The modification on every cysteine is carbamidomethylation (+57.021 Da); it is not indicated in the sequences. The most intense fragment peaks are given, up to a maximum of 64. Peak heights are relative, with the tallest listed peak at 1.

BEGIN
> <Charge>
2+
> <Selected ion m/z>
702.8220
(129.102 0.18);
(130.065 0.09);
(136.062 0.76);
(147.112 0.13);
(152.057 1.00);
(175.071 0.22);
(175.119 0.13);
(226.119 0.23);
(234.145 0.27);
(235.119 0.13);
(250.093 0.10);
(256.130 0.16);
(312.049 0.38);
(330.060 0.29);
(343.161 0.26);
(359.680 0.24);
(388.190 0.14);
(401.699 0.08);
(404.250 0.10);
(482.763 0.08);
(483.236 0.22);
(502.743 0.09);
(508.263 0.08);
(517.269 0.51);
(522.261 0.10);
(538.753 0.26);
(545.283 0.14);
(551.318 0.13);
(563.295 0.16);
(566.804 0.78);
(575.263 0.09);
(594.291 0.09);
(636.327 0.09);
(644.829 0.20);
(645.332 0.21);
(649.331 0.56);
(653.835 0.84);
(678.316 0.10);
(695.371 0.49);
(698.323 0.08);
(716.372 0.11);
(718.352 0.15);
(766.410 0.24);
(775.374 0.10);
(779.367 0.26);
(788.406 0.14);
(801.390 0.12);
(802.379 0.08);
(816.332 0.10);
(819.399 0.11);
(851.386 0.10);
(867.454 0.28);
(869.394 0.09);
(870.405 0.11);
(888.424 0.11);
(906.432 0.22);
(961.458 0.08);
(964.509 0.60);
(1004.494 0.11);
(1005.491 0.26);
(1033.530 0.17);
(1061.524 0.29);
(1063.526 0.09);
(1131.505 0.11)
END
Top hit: SSVS(+79.97)PTAGSFGLSK
Match probability: 99%
Mods: phosphorylation on S4 | Elemental formula: C57H94N15O24P | Precursor error: -2.8 ppm | Explained intensity: 39% | Backbone bonds with an ion: 10 of 13 | Residues the ladder does not order: G8-S9, G11-L12
Assigned peaks: 129.10 y1-18, 147.11 y1, 175.07 b2, 234.15 y2, 256.13 b3-18, 343.16 b4-98, 404.25 y4, 482.76 y10^2, 517.27 y11-98^2, 551.32 y5, 566.80 y12-98^2, 653.84 precursor-98^2, 695.37 y7, 766.41 y8, 867.45 y9, 964.51 y10, 1033.53 y11-98, 1131.51 y11

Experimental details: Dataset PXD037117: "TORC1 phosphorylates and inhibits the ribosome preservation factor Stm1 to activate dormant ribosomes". Species in the dataset: Saccharomyces cerevisiae and Homo sapiens. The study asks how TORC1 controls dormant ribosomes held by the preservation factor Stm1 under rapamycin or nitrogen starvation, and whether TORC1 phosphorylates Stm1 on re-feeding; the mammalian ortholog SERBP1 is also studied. Data acquired on Orbitrap Fusion Lumos.